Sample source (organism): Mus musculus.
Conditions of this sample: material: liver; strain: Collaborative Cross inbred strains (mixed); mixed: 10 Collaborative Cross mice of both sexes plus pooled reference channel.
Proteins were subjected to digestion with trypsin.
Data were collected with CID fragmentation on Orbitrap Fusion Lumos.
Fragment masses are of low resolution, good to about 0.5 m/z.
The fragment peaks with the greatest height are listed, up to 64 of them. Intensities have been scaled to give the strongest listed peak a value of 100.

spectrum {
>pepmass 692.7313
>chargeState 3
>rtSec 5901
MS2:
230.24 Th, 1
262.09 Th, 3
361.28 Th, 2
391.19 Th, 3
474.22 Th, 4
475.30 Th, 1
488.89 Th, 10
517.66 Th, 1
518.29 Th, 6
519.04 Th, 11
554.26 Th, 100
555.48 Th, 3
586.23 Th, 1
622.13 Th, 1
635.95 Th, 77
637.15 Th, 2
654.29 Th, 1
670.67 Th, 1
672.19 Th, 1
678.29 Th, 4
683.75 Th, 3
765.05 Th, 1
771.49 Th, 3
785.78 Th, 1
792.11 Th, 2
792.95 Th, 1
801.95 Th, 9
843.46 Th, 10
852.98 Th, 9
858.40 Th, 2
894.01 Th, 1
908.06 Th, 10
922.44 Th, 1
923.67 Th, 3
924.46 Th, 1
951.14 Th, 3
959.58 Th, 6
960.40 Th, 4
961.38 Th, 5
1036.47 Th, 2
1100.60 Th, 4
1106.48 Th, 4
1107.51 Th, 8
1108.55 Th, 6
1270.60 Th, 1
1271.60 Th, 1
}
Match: (tmt)-MLPTVITDIK(tmt)DESR
Confidence in the match: 99%
PTMs: a TMT 6/10/11-plex tag on the N-terminus and a TMT 6/10/11-plex tag on K10
Calculated mass: 2075.1702 Da
Precursor error: +0.9 ppm
Intensity explained: 51%
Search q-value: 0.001
Species: Mus musculus
Specificity: one end was not made by the enzyme
Peaks accounted for: 262.09 is y2; 361.28 is b1; 391.19 is y3; 474.22 is b2; 475.30 is b2 13C; 488.89 is y6 2+; 554.26 is b3-NH3; 771.49 is b5; 801.95 is y12 2+; 843.46 is b11 2+; 858.40 is y13 2+; 908.06 is b12 2+; 959.58 is y6-NH3; 960.40 is y6-NH3 13C; 1100.60 is b8